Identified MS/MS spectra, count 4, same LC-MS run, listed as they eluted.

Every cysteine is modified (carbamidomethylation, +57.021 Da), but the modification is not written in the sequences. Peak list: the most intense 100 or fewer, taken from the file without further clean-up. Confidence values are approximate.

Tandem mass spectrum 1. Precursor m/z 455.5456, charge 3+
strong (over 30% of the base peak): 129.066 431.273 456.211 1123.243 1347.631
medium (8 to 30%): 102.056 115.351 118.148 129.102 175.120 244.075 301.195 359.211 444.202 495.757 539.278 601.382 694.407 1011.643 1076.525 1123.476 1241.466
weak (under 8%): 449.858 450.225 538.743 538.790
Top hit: QCSGSEDAVQKR (confidence 0.90)
Chemical formula: C52H89N19O22S
Intensity explained: 25%
Backbone bonds with an ion: 4 of 11
Protein's organism: Drosophila melanogaster
Ion assignments: 431.27: y_3, 1076.53: y_10, 175.12: y_1, 601.38: y_5, 102.06: immonium E, 301.20: y_5 2+

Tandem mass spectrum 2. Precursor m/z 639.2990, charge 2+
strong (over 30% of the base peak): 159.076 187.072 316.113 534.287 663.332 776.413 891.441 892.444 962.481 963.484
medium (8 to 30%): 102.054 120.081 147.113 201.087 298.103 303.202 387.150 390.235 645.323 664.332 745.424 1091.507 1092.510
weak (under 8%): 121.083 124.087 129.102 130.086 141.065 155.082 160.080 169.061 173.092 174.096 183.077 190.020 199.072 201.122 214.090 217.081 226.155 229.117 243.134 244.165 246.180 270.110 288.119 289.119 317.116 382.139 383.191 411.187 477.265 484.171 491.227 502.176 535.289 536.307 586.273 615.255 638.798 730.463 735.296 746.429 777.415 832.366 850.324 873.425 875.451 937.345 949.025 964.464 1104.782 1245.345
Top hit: DAEADLEGSSGVK (confidence 0.99)
Chemical formula: C51H84N14O24
Intensity explained: 89%
Backbone bonds with an ion: 11 of 12
Protein's organism: Drosophila melanogaster
Ion assignments: 187.07: b_2, 159.08: a_2, 891.44: y_9, 962.48: y_10, 534.29: y_6, 316.11: b_3, 663.33: y_7, 776.41: y_8, 963.48: y_10 M+1, 892.44: y_9 M+1, 102.05: immonium E, 298.10: b_3-H2O, 201.09: AE internal, 390.24: y_4, 664.33: y_7 M+1, 147.11: y_1, 1091.51: y_11, 645.32: y_7-H2O, 303.20: y_3, 1092.51: y_11 M+1, 387.15: b_4, 288.12: a_3, 777.42: y_8 M+1, 130.09: y_1-NH3, 129.10: y_1-H2O, 173.09: AE-CO internal, 477.27: y_5, 183.08: AE-H2O internal, 229.12: DL internal, 535.29: y_6 M+1, 502.18: b_5, 615.26: b_6, 873.43: y_9-H2O, 201.12: DL-CO internal, 246.18: y_2, 484.17: b_5-H2O, 243.13: LE internal, 169.06: b_2-H2O, 174.10: AE-CO internal M+1, 160.08: a_2 M+1, 317.12: b_3 M+1

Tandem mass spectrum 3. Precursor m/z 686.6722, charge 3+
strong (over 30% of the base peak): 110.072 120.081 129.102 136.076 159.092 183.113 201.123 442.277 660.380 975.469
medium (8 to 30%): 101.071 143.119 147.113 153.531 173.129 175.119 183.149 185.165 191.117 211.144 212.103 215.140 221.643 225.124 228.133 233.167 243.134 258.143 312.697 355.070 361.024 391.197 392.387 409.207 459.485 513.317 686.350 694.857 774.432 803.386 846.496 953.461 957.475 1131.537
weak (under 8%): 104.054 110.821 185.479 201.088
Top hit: LNSDSFHALDSPNFAPLGR (confidence 0.90)
Chemical formula: C91H136N26O29
Intensity explained: 34%
Backbone bonds with an ion: 6 of 18
Protein's organism: Drosophila melanogaster
Ion assignments: 120.08: immonium F, 442.28: y_4, 660.38: y_6, 110.07: immonium H, 175.12: y_1, 774.43: y_7, 513.32: y_5, 228.13: b_2, 221.64: y_4 2+

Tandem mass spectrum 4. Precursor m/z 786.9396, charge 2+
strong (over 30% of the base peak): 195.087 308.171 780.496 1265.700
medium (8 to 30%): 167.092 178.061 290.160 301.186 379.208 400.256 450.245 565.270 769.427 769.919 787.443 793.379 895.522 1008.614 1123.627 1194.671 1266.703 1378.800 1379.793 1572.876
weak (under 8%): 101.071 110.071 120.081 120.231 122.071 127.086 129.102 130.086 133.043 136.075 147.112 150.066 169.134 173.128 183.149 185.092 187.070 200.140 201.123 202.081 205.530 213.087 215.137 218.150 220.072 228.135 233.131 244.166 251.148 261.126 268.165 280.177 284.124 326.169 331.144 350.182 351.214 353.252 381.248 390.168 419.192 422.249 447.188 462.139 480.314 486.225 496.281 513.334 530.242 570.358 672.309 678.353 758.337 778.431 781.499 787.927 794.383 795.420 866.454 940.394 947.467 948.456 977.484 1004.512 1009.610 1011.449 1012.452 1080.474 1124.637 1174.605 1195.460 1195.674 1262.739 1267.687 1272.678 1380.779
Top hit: GHLAADLDPLGIVGPK (confidence 0.99)
Chemical formula: C71H117N19O21
Intensity explained: 80%
Backbone bonds with an ion: 13 of 15
Protein's organism: Drosophila melanogaster
Ion assignments: 195.09: b_2, 780.50: y_8, 308.17: b_3, 1265.70: y_13, 1194.67: y_12, 379.21: b_4, 1572.88: parent, 1123.63: y_11, 895.52: y_9, 301.19: y_3, 1379.79: y_14 M+1, 1008.61: y_10, 400.26: y_4, 167.09: a_2, 1378.80: y_14, 450.25: b_5, 793.38: b_8, 290.16: b_3-H2O, 565.27: b_6, 1266.70: y_13 M+1, 570.36: y_6, 678.35: b_7, 1195.67: y_12 M+1, 244.17: y_2, 110.07: immonium H, 1124.64: y_11 M+1, 778.43: parent-NH3 2+, 422.25: a_5, 213.09: DP internal, 381.25: PLGI internal, 129.10: y_1-H2O, 513.33: y_5, 1009.61: y_10 M+1, 268.17: PLG internal, 480.31: PLGIV internal, 147.11: y_1, 351.21: a_4, 1272.68: b_13, 794.38: b_8 M+1, 280.18: a_3, 251.15: HL internal, 130.09: y_1-NH3, 781.50: y_8 M+1, 326.17: LDP internal, 187.07: AD internal, 185.09: DP-CO internal

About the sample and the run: Organism(s): Drosophila melanogaster. Experimental condition: strain: w1118; material: sperm from seminal vesicles; time: 7 days old; medium: cornmeal medium. Proteins were subjected to digestion with trypsin. Source instrument: Q Exactive.